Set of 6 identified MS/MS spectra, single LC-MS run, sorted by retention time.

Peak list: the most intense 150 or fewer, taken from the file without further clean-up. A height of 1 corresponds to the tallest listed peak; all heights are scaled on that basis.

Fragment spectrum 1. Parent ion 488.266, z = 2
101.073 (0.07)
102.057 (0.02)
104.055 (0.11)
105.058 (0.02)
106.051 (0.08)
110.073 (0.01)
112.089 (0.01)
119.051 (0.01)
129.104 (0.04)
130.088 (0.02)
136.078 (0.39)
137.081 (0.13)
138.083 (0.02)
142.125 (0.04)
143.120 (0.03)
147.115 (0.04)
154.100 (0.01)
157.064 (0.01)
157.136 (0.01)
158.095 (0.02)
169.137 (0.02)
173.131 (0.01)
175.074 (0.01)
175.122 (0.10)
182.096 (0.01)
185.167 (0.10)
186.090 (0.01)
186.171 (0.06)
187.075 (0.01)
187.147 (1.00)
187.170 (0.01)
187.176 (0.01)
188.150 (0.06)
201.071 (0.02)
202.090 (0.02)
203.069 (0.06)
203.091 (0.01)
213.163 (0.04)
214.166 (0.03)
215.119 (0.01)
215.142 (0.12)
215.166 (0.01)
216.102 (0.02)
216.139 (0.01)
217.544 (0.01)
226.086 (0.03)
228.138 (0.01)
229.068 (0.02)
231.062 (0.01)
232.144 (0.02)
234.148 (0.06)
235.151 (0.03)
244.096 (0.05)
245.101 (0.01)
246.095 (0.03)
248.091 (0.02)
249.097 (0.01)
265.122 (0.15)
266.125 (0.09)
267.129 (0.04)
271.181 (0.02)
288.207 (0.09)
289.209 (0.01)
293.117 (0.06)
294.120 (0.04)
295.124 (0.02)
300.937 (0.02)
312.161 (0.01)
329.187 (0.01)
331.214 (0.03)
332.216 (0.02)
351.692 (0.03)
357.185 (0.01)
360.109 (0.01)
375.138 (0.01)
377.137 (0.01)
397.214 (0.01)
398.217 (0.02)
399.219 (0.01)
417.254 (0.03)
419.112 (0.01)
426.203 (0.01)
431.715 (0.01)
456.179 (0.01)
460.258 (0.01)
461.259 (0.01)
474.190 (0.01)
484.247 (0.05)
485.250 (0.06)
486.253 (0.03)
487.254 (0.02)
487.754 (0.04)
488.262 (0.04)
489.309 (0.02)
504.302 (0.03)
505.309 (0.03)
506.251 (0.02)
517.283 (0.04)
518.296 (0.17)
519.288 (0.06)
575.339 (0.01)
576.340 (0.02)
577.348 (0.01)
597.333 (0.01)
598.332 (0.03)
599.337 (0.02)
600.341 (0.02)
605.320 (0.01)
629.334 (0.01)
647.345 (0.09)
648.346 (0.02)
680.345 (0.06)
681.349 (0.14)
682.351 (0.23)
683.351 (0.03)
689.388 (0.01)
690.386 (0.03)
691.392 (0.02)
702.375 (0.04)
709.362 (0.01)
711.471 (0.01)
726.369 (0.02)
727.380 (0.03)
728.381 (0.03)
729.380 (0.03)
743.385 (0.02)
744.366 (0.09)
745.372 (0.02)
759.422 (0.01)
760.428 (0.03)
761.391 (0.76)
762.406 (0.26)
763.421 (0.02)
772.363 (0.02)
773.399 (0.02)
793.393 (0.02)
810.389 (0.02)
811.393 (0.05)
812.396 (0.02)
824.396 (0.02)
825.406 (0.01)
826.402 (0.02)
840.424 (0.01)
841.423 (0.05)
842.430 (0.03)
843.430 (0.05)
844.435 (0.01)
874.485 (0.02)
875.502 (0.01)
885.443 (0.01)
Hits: {"TINETEIR": "very strong, 98%"}
Identified fragments:
  187.147 a2
  761.391 y6
  518.296 y4
  215.142 b2
  175.122 y1
  288.207 y2
  647.345 y5
  744.366 y6-NH3
  188.150 a2 iso1
  244.096 int(NE)
  488.262 prec++
  417.254 y3
  226.086 int(NE-H2O)
  745.372 y6-NH3 iso1
  648.346 y5 iso1
  102.057 Imm-E
  743.385 y6-H2O
  158.095 y1-NH3
  271.181 y2-NH3
  216.102 int(NE-CO)
  329.187 b3
  228.138 int(IN)
  629.334 y5-H2O
  312.161 b3-NH3
  474.190 int(NETE)
  245.101 int(NE) iso1
  289.209 y2 iso1
  112.089 Imm-R-NH3
Likely co-fragmented peptide: YEYGEVGR, charge 2, m/z 486.73; its peaks: y2 232.144, b2 293.117, y3 331.214, y4 460.258, y5 517.283, y6 680.345

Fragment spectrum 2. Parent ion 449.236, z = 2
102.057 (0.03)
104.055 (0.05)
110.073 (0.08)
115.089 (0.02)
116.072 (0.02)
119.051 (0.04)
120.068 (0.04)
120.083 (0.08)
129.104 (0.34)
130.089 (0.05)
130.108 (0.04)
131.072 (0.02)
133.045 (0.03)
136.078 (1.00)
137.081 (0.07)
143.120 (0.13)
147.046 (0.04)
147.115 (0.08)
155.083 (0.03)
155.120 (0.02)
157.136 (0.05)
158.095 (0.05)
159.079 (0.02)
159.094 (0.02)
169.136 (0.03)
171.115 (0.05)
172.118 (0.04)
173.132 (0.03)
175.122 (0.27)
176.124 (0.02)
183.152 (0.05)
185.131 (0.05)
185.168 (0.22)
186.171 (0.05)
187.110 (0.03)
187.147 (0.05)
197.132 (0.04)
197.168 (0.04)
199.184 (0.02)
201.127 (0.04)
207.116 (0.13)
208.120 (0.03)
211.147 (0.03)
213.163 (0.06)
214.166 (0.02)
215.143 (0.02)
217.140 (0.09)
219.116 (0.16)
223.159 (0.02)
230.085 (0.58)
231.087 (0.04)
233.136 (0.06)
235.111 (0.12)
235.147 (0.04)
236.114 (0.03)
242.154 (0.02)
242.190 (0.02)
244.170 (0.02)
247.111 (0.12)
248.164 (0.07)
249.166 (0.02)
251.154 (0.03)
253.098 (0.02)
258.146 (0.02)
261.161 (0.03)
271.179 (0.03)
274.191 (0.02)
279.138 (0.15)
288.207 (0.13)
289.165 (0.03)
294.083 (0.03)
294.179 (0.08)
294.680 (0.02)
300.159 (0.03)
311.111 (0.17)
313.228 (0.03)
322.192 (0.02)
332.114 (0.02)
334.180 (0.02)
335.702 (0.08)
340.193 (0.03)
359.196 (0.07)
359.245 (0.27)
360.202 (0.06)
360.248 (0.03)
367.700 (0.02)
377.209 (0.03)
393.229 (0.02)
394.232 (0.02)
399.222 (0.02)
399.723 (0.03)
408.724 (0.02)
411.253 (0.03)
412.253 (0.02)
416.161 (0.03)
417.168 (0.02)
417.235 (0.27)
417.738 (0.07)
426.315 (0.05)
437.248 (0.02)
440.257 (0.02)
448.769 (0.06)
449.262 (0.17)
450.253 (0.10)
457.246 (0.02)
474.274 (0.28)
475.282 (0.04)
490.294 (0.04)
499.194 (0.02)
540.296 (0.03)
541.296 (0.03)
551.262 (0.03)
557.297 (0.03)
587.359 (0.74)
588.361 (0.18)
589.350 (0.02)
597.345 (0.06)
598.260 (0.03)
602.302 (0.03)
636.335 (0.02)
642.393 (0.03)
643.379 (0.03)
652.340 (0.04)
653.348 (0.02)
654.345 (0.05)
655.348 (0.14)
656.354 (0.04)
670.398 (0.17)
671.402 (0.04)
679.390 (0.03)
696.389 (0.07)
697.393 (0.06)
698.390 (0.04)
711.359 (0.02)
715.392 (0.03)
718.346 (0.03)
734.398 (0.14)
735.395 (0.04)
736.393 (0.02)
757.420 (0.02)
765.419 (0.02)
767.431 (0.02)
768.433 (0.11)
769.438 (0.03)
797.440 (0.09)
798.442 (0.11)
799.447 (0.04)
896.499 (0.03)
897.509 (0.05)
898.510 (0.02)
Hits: {"YM(+15.99)IDALR": "very strong, 99%"}
Identified fragments:
  136.078 Imm-Y
  587.359 y5
  474.274 y4
  359.245 y3
  175.122 y1
  417.235 prec-CH4SO++
  588.361 y5 iso1
  311.111 b2
  670.398 y6-CH4SO
  734.398 y6
  288.207 y2
  247.111 b2-CH4SO
  335.702 y6-CH4SO++
  417.738 prec-CH4SO++ iso1
  137.081 Imm-Y iso1
  158.095 y1-NH3
  104.055 Imm-M
  735.395 y6 iso1
  475.282 y4 iso1
  671.402 y6-CH4SO iso1
  300.159 int(IDA)
  271.179 y2-NH3
  360.248 y3 iso1
  367.700 y6++
  457.246 y4-NH3
  736.393 y6 iso2
  176.124 y1 iso1
Likely co-fragmented peptide: LVAYVTGVEHVR, charge 3, m/z 448.26; its peaks: b2 213.163, y2 274.191, y3 411.253, y4 540.296, y6 696.389, y7 797.440

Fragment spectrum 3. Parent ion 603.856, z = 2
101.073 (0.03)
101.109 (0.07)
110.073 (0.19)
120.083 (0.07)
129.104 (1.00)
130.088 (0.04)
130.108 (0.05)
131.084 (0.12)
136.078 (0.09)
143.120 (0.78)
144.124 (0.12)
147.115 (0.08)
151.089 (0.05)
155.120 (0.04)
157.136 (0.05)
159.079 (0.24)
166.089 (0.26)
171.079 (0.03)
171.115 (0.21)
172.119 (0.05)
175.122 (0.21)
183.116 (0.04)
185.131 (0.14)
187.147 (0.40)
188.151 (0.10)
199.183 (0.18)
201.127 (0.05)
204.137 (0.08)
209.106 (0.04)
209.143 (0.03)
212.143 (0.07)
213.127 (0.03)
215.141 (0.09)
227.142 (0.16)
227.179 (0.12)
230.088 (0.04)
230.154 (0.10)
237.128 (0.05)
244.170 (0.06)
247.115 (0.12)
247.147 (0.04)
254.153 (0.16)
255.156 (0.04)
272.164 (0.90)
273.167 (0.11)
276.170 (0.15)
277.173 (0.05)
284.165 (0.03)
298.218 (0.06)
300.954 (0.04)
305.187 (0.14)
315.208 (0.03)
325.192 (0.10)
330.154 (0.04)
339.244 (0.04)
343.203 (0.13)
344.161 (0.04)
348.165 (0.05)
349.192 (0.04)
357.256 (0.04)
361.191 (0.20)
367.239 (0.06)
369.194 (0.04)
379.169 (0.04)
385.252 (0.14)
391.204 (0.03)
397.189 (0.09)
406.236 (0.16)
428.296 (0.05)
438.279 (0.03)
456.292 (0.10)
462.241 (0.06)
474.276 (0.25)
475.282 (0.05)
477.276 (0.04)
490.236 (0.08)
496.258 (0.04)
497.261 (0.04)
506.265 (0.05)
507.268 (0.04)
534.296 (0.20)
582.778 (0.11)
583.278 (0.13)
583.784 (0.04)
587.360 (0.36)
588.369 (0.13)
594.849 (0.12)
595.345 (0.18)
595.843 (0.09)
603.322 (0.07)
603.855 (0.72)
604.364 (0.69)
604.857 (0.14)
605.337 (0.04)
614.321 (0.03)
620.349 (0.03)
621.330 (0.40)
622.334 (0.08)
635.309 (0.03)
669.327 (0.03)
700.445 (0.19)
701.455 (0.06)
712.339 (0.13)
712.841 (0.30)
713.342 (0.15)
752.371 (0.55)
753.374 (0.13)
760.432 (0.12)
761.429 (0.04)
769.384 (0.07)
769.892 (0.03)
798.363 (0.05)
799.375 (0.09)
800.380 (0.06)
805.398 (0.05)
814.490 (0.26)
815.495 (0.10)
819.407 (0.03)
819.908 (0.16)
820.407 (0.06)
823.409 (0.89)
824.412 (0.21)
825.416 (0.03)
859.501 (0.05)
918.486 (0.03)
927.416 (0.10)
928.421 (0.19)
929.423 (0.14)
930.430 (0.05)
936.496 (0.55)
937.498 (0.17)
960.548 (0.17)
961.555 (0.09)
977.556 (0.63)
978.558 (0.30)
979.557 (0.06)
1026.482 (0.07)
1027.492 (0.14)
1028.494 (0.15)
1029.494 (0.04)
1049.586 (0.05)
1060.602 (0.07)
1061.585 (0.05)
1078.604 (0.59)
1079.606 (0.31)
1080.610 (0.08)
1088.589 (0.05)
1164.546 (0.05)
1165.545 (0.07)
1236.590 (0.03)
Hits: {"KTYNLLIGER": "very strong, 99%"}
Identified fragments:
  603.855 prec++
  977.556 y8
  1078.604 y9
  587.360 y5
  1079.606 y9 iso1
  978.558 y8 iso1
  814.490 y7
  474.276 y4
  175.122 y1
  361.191 y3
  700.445 y6
  595.345 prec-NH3++
  588.369 y5 iso1
  594.849 prec-H2O++
  230.154 b2
  815.495 y7 iso1
  595.843 prec-NH3++ iso1
  136.078 Imm-Y
  1080.610 y9 iso2
  490.236 b4-NH3
  1060.602 y9-H2O
  101.109 a1
  212.143 b2-H2O
  979.557 y8 iso2
  701.455 y6 iso1
  475.282 y4 iso1
  1061.585 y9-NH3
  344.161 y3-NH3
  620.349 b5
  213.127 b2-NH3
Likely co-fragmented peptide: GITISTAHVEYETETR, charge 3, m/z 602.98; its peaks: b2 171.115, b3 272.164, y2 276.170, b4 385.252, y4 506.265, y5 635.309, y7 927.416, y8 1026.482

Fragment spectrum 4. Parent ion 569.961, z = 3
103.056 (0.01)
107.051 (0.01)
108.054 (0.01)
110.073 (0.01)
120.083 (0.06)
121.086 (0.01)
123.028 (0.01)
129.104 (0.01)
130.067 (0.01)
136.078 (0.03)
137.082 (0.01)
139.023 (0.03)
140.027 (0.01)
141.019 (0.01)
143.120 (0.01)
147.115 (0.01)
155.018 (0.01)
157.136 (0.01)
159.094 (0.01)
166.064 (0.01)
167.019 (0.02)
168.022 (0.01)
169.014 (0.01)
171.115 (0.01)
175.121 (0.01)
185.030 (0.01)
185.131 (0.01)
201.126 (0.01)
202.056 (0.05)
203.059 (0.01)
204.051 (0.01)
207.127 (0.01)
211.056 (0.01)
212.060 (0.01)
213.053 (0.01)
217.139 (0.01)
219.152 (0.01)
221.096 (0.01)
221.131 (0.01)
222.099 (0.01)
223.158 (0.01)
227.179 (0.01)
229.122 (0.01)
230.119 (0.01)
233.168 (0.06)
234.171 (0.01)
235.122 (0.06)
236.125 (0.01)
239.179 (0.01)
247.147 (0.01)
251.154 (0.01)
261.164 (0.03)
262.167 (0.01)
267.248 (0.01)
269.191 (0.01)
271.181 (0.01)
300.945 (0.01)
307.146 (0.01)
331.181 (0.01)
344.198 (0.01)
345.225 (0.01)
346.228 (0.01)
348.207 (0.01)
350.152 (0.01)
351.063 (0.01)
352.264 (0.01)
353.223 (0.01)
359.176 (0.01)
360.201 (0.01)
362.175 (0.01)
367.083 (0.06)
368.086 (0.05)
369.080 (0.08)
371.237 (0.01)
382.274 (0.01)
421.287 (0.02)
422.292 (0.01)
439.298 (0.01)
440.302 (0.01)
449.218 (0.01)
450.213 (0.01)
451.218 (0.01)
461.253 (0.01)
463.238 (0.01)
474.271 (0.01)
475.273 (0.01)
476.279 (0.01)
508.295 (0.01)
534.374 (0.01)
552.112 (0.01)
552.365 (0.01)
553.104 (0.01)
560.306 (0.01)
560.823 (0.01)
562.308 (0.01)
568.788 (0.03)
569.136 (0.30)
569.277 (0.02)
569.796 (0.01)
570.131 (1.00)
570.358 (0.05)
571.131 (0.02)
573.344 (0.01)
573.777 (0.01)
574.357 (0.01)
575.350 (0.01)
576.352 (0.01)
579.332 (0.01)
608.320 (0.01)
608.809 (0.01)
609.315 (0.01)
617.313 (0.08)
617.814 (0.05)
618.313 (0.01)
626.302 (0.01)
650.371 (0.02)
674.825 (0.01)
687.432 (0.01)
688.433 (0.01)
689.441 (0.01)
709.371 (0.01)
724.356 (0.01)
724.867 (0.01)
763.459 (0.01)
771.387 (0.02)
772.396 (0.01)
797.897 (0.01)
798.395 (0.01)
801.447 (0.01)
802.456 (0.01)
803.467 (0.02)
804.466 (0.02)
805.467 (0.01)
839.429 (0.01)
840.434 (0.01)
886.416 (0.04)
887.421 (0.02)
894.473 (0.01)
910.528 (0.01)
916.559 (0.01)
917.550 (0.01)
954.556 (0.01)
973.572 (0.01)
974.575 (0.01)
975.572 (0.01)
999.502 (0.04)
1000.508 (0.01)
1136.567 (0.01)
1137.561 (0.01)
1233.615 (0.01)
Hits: {"IFVDPHIDYFTANR": "very strong, 99%"}
Identified fragments:
  617.313 y10++
  233.168 a2
  120.083 Imm-F
  617.814 y10++ iso1
  886.416 y7
  999.502 y8
  136.078 Imm-Y
  261.164 b2
  771.387 y6
  887.421 y7 iso1
  1000.508 y8 iso1
  110.073 Imm-H
  608.320 y5
  797.897 y13++
  175.121 y1
  463.238 int(DPHI)
  461.253 y4
  618.313 y10++ iso2
  798.395 y13++ iso1
  137.082 Imm-Y iso1
  348.207 int(PHI)
  449.218 int(VDPH)
  234.171 a2 iso1
  724.356 y12++
  1136.567 y9
  362.175 int(FVD)
  1233.615 y10
  772.396 y6 iso1
  121.086 Imm-F iso1
  262.167 b2 iso1
  350.152 int(DPH)
  360.201 y3
  626.302 int(PHIDY)
  709.371 b6
  1137.561 y9 iso1
  674.825 y11++

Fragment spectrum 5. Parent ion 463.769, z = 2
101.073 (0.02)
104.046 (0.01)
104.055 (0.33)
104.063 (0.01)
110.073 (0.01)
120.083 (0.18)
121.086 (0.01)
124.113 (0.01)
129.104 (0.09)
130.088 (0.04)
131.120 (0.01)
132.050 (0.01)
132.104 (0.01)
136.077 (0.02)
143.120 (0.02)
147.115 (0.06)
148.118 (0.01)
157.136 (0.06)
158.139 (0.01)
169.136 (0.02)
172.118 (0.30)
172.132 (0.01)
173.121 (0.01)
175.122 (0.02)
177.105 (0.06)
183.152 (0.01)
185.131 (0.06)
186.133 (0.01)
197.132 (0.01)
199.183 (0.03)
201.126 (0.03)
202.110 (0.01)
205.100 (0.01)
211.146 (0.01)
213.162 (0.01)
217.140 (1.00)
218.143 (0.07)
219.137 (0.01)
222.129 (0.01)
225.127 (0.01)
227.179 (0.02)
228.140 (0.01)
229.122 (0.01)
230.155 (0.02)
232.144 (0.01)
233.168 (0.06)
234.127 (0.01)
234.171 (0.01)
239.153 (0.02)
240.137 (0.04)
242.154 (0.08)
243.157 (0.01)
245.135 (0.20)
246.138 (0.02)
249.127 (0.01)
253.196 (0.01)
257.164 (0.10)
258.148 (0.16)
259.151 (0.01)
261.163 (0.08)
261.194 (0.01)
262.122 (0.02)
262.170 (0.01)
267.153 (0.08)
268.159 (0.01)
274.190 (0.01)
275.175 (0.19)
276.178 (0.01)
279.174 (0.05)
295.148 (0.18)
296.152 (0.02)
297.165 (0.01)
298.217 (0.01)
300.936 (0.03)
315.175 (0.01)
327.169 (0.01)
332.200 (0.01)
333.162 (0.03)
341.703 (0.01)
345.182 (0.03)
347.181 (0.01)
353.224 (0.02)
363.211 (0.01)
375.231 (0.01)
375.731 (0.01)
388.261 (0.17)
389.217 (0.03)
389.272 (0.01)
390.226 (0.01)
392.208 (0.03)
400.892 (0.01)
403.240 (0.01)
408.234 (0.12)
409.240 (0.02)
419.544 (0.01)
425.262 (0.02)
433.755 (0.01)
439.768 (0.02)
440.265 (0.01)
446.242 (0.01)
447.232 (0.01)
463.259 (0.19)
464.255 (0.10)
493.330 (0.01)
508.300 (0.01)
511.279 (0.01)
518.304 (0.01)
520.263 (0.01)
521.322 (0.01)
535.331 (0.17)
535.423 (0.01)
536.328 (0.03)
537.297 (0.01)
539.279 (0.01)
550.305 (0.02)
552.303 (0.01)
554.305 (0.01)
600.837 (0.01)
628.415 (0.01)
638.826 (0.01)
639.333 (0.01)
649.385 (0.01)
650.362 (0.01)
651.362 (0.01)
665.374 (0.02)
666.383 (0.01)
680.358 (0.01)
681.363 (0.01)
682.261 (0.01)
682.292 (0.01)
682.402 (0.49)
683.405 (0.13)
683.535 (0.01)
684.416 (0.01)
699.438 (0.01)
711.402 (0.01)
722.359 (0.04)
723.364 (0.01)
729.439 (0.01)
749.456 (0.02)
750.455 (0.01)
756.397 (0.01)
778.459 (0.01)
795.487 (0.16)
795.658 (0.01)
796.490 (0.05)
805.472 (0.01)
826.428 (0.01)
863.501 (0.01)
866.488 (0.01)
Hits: {"MLFFIQK": "very strong, 99%"}
Identified fragments:
  217.140 a2
  682.402 y5
  104.055 Imm-M
  245.135 b2
  275.175 y2
  120.083 Imm-F
  295.148 int(FF)
  535.331 y4
  388.261 y3
  795.487 y6
  258.148 y2-NH3
  683.405 y5 iso1
  408.234 int(LFF)
  257.164 y2-H2O
  129.104 y1-H2O
  267.153 int(FF-CO)
  242.154 int(IQ)
  261.163 int(LF)
  218.143 a2 iso1
  147.115 y1
  233.168 int(LF-CO)
  796.490 y6 iso1
  130.088 y1-NH3
  392.208 b3
  296.152 int(FF) iso1
  101.073 Imm-Q
  246.138 b2 iso1
  409.240 int(LFF) iso1
  665.374 y5-NH3
  521.322 int(LFFI)
  276.178 y2 iso1
  259.151 y2-NH3 iso1
  518.304 y4-NH3
  121.086 Imm-F iso1
  511.279 a4
  234.171 int(LF-CO) iso1
  778.459 y6-NH3
  539.279 b4
  666.383 y5-NH3 iso1
  262.170 int(LF) iso1
  341.703 y5++
  243.157 int(IQ) iso1
  268.159 int(FF-CO) iso1
  148.118 y1 iso1

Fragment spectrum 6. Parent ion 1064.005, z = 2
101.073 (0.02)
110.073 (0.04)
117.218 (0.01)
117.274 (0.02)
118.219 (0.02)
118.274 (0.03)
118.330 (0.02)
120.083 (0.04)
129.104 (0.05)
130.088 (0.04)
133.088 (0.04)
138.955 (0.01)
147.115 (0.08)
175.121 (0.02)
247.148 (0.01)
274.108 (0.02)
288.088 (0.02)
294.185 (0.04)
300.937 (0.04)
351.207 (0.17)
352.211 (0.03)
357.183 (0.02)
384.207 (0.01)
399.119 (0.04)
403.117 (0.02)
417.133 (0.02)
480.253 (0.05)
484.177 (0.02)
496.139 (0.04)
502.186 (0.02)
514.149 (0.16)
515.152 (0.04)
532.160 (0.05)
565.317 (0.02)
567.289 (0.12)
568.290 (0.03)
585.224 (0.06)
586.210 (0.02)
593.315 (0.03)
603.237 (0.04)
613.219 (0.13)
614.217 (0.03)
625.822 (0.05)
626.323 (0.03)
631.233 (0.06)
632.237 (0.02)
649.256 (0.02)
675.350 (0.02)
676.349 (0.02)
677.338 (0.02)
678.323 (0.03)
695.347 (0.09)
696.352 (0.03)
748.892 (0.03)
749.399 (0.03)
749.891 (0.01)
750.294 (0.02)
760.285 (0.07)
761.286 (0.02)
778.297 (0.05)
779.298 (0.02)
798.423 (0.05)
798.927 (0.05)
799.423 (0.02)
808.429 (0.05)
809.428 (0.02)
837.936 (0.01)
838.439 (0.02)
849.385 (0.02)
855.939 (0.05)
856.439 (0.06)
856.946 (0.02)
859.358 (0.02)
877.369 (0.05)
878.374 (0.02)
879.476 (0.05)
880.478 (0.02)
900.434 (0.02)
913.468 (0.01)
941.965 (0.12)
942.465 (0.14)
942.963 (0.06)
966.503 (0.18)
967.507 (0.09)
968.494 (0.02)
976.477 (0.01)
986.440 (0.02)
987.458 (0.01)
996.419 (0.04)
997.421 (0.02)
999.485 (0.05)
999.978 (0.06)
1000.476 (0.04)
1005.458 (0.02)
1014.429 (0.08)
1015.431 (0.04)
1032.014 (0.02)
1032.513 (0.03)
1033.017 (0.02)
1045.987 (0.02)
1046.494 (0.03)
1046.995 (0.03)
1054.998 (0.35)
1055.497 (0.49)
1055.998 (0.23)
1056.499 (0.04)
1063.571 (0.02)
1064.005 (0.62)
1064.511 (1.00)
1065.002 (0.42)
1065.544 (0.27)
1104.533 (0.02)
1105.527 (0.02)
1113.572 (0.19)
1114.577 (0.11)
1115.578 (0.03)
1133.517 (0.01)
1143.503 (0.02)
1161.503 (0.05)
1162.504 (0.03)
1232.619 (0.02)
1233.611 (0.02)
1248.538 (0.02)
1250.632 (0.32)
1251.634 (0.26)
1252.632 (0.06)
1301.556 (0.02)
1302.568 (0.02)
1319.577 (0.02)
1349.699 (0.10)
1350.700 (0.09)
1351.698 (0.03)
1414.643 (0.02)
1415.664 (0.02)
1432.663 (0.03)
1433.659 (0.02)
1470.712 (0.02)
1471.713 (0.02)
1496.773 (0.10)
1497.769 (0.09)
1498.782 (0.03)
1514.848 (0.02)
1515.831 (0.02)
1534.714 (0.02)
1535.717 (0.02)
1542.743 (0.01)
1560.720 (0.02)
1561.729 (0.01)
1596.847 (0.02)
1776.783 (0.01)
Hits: {"ENGDDVFVHFSAIQSEGFK as its M+1 isotope": "strong, 90%"}
Identified fragments:
  1055.497 prec-NH3++ iso1
  1054.998 prec-NH3++
  1250.632 y11
  1251.634 y11 iso1
  1055.998 prec-NH3++ iso2
  1113.572 y10
  966.503 y9
  351.207 y3
  514.149 b5-NH3
  942.465 y17++ iso1
  613.219 b6-NH3
  941.965 y17++
  567.289 y5
  1114.577 y10 iso1
  1349.699 y12
  1496.773 y13
  695.347 y6
  967.507 y9 iso1
  1350.700 y12 iso1
  1497.769 y13 iso1
  147.115 y1
  760.285 b7-NH3
  942.963 y17++ iso2
  1252.632 y11 iso2
  856.439 y15++ iso1
  855.939 y15++
  798.423 y14++
  129.104 y1-H2O
  625.822 y11++
  798.927 y14++ iso1
  480.253 y4
  879.476 y8
  808.429 y7
  1056.499 prec-NH3++ iso3
  120.083 Imm-F
  399.119 b4-NH3
  294.185 y2
  515.152 b5-NH3 iso1
  996.419 b9-NH3
  130.088 y1-NH3
  110.073 Imm-H
  748.892 y13++
  614.217 b6-NH3 iso1
  1351.698 y12 iso2
  696.352 y6 iso1
  749.399 y13++ iso1
  1115.578 y10 iso2
  626.323 y11++ iso1
  568.290 y5 iso1
  1498.782 y13 iso2
  678.323 y6-NH3
  352.211 y3 iso1
  856.946 y15++ iso2
  880.478 y8 iso1
  1301.556 b12-NH3
  799.423 y14++ iso2
  809.428 y7 iso1
  859.358 b8-NH3
  288.088 int(GDD)
  761.286 b7-NH3 iso1
  997.421 b9-NH3 iso1
  1232.619 y11-H2O
  1414.643 b13-NH3
  274.108 int(SEG)
  677.338 y6-H2O
  1302.568 b12-NH3 iso1
  675.350 y12++
  101.073 Imm-Q
  384.207 int(FVH)
  247.148 int(VF)

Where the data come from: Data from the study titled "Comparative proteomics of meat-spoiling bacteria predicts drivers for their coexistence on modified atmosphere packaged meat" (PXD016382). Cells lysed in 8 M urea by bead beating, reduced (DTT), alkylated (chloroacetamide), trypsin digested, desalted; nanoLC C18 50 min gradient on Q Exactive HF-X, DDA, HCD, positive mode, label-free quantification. Conditions of this sample: material: bacterial cells; medium: meat simulation medium; time: exponential growth phase. The peptides come from proteins digested with trypsin. Spectra were acquired by HCD fragmentation; the instrument was Q Exactive HF-X.